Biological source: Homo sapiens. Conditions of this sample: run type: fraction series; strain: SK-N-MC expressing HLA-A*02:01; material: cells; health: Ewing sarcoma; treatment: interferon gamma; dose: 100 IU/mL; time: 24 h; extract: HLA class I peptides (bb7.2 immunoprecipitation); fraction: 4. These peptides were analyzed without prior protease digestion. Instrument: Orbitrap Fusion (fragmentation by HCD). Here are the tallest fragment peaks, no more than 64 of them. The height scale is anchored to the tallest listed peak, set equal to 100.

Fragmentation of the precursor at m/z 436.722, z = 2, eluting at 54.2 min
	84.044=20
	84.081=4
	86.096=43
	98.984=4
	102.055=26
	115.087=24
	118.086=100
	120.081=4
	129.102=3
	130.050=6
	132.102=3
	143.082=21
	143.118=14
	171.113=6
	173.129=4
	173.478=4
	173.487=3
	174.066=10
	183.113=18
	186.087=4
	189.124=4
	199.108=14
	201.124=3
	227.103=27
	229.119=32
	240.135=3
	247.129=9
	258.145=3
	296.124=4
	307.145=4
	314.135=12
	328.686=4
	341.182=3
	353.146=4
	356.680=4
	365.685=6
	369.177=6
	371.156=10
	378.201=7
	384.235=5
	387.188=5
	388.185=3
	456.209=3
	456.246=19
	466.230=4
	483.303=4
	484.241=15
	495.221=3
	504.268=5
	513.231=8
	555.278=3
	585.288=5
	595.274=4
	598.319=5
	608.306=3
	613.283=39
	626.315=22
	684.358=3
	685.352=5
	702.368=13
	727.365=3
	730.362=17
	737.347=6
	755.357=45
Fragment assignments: y1 = 118.086, y2 = 247.129, y5 = 504.268, y7 = 730.362, b2 = 143.082, b3 = 240.135, b4 = 369.177, b5 = 456.209, b6 = 513.231, b7 = 626.315, b8 = 755.357, y2-H2O = 229.119, b6-H2O = 495.221, b7-H2O = 608.306, b8-H2O = 737.347, a2 = 115.087, a4 = 341.182, a7 = 598.319, a8 = 727.365, int(GL-CO) = 143.118, int(GL) = 171.113, int(PE-CO) = 199.108, int(PE) = 227.103, int(SGL) = 258.145, int(PES-H2O) = 296.124, int(PES) = 314.135, int(PESG) = 371.156, int(ESGL) = 387.188, int(PESGL) = 484.241, int(PESGLE) = 613.283, immonium E-H2O = 84.044, immonium L/I = 86.096, immonium E = 102.055
Assignment: AAPESGLEV
Reliability: secure, 99%
Next best: none
Mods: none
Calculated monoisotopic mass: 871.4287 Da
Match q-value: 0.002
From protein: Segment polarity protein dishevelled homolog DVL-2 (DVL2, O14641)
Organism: Homo sapiens
Neutral mass: 871.429 Da